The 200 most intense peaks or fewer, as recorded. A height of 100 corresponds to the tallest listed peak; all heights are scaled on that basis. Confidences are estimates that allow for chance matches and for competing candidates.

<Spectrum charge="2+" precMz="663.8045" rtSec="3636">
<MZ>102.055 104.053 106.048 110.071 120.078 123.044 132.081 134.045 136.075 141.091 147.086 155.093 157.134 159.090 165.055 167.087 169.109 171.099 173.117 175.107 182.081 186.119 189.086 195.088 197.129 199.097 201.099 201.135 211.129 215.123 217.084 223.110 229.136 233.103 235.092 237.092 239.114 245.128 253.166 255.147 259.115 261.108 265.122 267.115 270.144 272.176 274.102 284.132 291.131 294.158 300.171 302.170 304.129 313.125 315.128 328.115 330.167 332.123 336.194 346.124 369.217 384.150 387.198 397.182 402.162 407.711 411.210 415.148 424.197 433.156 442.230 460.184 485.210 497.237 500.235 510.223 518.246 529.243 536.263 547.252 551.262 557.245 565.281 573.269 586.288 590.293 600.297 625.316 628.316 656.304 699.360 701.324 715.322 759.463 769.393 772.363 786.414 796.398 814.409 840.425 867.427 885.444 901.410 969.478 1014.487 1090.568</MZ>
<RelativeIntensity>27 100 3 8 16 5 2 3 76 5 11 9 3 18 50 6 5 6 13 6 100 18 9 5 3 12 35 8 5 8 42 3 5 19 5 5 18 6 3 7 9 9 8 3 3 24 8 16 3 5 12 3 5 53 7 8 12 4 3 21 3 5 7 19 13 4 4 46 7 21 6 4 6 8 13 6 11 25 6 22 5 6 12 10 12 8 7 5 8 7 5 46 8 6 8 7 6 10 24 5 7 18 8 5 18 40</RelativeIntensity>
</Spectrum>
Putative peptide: WLSGEQLAEMY [99%]
PTMs: none
Molecular formula: C60H87N13O19S
Mass error: -1.3 ppm
Bond coverage: 8 of 10
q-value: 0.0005
Termini: one end was not made by the enzyme
Stretches of unproven order: W1-L2, G4-E5
Explained peaks: E immonium 102.055, M immonium 104.053, Y immonium 136.075, W immonium 159.090, y1+ 182.081, a2+ 272.176, internal-SGE 274.102, b2+ 300.171, y2+ 313.125, internal-GEQ 315.128, b3+ 387.198, internal-SGEQ 402.162, internal-EQLA 442.230, b5+ 573.269, b6+ 701.324, a7+ 786.414, b7-H2O+ 796.398, b7+ 814.409, b8-H2O+ 867.427, b8+ 885.444, b9+ 1014.487

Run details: Proteolytic enzyme: trypsin.